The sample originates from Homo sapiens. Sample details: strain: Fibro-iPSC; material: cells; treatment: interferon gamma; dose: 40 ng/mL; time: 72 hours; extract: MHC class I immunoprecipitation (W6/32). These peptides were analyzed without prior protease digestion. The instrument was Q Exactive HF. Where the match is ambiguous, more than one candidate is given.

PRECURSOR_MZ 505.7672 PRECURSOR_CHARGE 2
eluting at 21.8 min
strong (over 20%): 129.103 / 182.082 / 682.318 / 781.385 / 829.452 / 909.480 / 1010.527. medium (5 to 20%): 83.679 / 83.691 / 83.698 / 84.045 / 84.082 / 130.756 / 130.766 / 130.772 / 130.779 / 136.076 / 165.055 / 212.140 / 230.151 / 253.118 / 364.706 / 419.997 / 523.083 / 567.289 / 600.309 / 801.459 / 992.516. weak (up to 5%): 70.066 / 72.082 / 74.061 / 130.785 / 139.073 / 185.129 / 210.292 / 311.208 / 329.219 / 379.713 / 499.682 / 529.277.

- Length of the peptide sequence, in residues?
  9 residues.

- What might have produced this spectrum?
  TKVDRSAAY 0.99

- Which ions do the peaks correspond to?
  72.082 -> imm. V, 74.061 -> a1, 84.082 -> imm. K-NH3, 136.076 -> imm. Y, 182.082 -> y1, 212.140 -> b2-H2O, 230.151 -> b2, 253.118 -> y2, 311.208 -> b3-H2O, 329.219 -> b3, 379.713 -> b7(2+), 567.289 -> y5, 682.318 -> y6, 781.385 -> y7, 801.459 -> a8, 829.452 -> b8, 909.480 -> y8, 1010.527 -> p

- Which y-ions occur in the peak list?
  y1, y2, y5, y6, y7 and y8.

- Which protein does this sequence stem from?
  S-adenosylmethionine synthase isoform type-1 (MAT1A, Q00266), residues 288 to 296; it is shared, with other genes numbering 1.

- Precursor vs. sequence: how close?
  Taking 505.7669 as the calculated m/z, the error equals +0.6 ppm.

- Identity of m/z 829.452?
  The annotation at m/z 829.452 is b8, which stands for the first 8 residues (TKVDRSAA), charge 1+.